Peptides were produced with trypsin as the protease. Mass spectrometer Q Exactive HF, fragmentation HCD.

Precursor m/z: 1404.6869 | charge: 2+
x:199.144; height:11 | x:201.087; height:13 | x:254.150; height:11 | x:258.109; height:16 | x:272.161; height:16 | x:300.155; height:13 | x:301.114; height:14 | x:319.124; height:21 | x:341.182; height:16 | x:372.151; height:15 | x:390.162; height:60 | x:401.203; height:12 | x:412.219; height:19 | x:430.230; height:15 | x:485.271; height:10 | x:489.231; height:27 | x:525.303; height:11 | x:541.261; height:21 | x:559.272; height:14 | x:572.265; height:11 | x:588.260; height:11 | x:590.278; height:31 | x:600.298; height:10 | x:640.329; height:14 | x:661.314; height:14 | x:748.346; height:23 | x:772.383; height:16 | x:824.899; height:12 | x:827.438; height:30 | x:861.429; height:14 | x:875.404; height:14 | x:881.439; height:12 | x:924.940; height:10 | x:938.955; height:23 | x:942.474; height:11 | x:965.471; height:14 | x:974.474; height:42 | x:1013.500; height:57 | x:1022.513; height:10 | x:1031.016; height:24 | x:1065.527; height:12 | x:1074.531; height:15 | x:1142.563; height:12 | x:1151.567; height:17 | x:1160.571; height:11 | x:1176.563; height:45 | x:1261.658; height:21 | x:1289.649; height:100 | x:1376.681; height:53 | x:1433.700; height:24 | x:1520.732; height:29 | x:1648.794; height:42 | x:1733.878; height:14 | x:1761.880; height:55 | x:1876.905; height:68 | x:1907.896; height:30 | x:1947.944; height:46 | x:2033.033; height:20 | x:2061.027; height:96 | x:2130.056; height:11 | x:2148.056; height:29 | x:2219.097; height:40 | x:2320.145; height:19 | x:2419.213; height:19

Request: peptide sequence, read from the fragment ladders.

From precursor m/z 1404.6869 and charge 2+, the neutral mass comes to 2807.359 Da.

y series | from C-terminus | start H2O + H+ (19.018):
y ion 319.124: +300.106 = a gap that could be H + Y, or N + W
y ion 390.162: +71.038 = A
y ion 489.231: +99.069 = V
y ion 590.278: +101.047 = T
y ion 661.314: +71.036 = A
y ion 748.346: +87.032 = S
y ion 861.429: +113.083 = L/I
y ion 1160.571: +299.142 = residues left unassigned
From the last y ion to the whole peptide (MH+): 1647.80 = residues left unassigned

The b-ion series, read from the N-terminus, with a start of 1.007 (one proton):
b2 199.144: +198.137 = perhaps V + V
b ion 485.271: +286.127 = residues left unassigned
b ion 600.298: +115.027 = D
b ion 827.438: +227.140 = a gap that could be A + R, or L/I + N, or Q + V
b ion 1013.500: +186.062 = a gap that could be W, or A + D, or E + G
b ion 1176.563: +163.063 = Y
b ion 1289.649: +113.086 = L/I
b ion 1376.681: +87.032 = S
b ion 1433.700: +57.019 = G
b ion 1520.732: +87.032 = S
b ion 1648.794: +128.062 = Q
b ion 1761.880: +113.086 = L/I
b ion 1876.905: +115.025 = D
b ion 1947.944: +71.039 = A
b ion 2061.027: +113.083 = L/I
b ion 2148.056: +87.029 = S
b ion 2219.097: +71.041 = A
b ion 2320.145: +101.048 = T
b ion 2419.213: +99.068 = V

Putting the steps together: <gap 198.137><gap 286.127>D<gap 227.140><gap 186.062>YLSGSQLDALSATVA<gap 300.106>. This is not a full sequence. Read L as L or I.

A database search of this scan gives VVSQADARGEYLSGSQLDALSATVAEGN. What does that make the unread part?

VV weighs 198.137, for the gap of 198.137.
SQA weighs 286.128, for the gap of 286.127.
AR weighs 227.138, for the gap of 227.140.
GE weighs 186.064, for the gap of 186.062.
EGN weighs 300.107, for the gap of 300.106.
Peptide mass: 2807.357 Da (calculated).

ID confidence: 0.99
Annotation:
b2: 199.144
internal AE: 201.087
internal ALS-H2O: 254.150
internal ADA: 258.109
internal ALS: 272.161
internal LDA: 300.155
y3-H2O: 301.114
y3: 319.124
y4-H2O: 372.151
y4: 390.162
internal TVAE: 401.203
b5: 485.271
y5: 489.231
y6-H2O: 572.265
y6: 590.278
b6: 600.298
y7: 661.314
y8: 748.346
b16++: 824.899
b8: 827.438
y9: 861.429
b17++: 881.439
b18++: 938.955
b19-H2O++: 965.471
b19++: 974.474
b10: 1013.500
b20++: 1031.016
b21-H2O++: 1065.527
b21++: 1074.531
y12-H2O: 1142.563
b23-H2O++: 1151.567
y12: 1160.571
b11: 1176.563
a12: 1261.658
b12: 1289.649
b13: 1376.681
b14: 1433.700
b15: 1520.732
b16: 1648.794
a17: 1733.878
b17: 1761.880
b18: 1876.905
y19-NH3: 1907.896
b19: 1947.944
a20: 2033.033
b20: 2061.027
b21-H2O: 2130.056
b21: 2148.056
b22: 2219.097
b23: 2320.145
b24: 2419.213